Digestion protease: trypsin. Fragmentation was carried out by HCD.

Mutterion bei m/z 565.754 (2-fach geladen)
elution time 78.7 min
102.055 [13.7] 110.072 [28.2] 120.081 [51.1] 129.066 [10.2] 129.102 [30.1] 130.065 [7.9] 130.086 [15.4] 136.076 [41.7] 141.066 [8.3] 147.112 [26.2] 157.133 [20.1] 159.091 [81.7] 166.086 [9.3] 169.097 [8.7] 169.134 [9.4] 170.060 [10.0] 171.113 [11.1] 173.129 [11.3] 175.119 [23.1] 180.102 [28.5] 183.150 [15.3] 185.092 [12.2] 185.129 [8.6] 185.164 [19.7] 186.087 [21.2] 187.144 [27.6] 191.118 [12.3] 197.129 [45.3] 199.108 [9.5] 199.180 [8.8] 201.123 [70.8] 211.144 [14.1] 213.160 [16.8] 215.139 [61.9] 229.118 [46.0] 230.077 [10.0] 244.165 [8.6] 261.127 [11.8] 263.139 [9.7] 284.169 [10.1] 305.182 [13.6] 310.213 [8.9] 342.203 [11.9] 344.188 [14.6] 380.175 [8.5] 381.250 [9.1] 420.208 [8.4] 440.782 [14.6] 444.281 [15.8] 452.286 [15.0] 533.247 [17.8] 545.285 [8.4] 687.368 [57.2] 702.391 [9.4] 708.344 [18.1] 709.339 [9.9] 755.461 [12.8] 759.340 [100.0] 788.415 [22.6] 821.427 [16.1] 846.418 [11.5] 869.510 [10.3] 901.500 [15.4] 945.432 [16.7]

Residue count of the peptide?
Peptide length = 9 residues.

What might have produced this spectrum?
ANWPEWGDR
How sure: firm, 98%
Other candidates: -

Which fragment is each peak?
759.340: y6+, 159.091: W immonium, 175.119: y1+, 186.087: b2+, 533.247: y4+, 945.432: y7+, 102.055: E immonium, 380.175: y6++

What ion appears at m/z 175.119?
The identity of the m/z 175.119 peak is y1+: the last residue (R), charge 1+.

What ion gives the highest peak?
The peak at m/z 759.340 is assigned to y6+, which represents the last 6 residues (PEWGDR), charge 1+.